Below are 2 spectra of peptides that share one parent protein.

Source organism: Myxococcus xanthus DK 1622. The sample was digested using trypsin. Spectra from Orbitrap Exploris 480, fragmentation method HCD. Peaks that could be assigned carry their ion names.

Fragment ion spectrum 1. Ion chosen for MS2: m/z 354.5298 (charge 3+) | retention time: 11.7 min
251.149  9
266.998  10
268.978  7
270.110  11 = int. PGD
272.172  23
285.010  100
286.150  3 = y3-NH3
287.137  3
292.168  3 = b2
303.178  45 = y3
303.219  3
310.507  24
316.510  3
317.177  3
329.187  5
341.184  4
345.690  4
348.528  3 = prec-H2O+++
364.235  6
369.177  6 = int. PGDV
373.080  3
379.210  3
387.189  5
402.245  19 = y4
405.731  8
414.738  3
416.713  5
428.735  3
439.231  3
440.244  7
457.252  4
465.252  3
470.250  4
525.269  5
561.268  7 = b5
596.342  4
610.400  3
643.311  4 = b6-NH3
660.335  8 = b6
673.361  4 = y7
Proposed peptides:
#1 YKPGDVVAGR - very high

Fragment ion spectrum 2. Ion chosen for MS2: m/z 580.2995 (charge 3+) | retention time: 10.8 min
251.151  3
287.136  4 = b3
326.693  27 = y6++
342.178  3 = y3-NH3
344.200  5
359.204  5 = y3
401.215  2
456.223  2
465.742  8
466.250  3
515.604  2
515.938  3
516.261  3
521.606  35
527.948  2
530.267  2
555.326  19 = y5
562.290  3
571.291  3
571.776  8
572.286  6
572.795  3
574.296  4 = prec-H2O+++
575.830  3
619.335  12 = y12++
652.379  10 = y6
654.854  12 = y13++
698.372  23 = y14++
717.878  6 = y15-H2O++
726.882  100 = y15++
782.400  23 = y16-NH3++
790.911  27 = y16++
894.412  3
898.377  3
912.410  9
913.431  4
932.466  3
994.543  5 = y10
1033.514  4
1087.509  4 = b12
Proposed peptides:
#1 SAQGSASRPASSPPVPSR - very high

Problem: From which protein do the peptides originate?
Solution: Protein kinase domain protein (MXAN_2077, Q1DAL7).

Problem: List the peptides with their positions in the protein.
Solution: YKPGDVVAGR (45-54), SAQGSASRPASSPPVPSR (424-441).

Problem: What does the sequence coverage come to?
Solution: 3%, that is 28 of 842 residues.